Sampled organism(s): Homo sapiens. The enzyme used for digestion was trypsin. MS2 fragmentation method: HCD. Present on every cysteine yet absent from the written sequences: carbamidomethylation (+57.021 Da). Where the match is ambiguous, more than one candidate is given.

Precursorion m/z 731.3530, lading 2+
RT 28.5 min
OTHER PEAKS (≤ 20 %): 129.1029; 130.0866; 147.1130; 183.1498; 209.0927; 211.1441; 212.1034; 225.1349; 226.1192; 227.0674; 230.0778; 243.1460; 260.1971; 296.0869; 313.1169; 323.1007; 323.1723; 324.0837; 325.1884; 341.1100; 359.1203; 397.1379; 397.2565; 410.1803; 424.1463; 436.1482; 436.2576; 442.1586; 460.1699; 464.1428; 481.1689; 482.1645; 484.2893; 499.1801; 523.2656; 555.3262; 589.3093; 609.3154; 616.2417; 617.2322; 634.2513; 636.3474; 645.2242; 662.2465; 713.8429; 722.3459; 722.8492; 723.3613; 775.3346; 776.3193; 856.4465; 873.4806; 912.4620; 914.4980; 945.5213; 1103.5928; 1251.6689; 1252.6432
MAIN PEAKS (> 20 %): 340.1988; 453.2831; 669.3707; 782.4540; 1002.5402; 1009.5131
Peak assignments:
- y1 +K, 147.11
- y2 +I, 260.20
- y3 +H, 397.26
- y4 +S, 484.29
- y5 +A, 555.33
- y6 +N, 669.37
- y7 +I, 782.45
- y8 +Y, 945.52
- y9 +G, 1002.54
- y10 +T, 1103.59
- y11++ +N, 609.32
- b3 +EN(deam)N, 359.12
- b4 +T, 460.17
- y1-H2O, 129.10
- y1-NH3, 130.09
- b2-H2O, 227.07
- b3-H2O, 341.11
- b4-H2O, 442.16
- b5-H2O, 499.18
- b6-H2O, 662.25
- b7-H2O, 775.33
- b7-NH3, 776.32
- precursor-H2O++, 722.35
- N(deam)N internal, 230.08
- NASH internal, 410.18
- precursor-H2O++ iso1, 722.85
Likeliest peptide: EN(deam)NTGYINASHIK
Confidence: 95%
Calculated mass: 1460.6896 Da
Matched intensity: 42%
Bond coverage: 11 of 12
Measured neutral mass: 1460.691 Da
Looks chimeric with: IPNKPPPEYPGPR (2+, m/z 731.40): b2 211.14, b3 325.19, b4 453.28, y5 589.31, b8 873.48, y8 912.46, y9 1009.51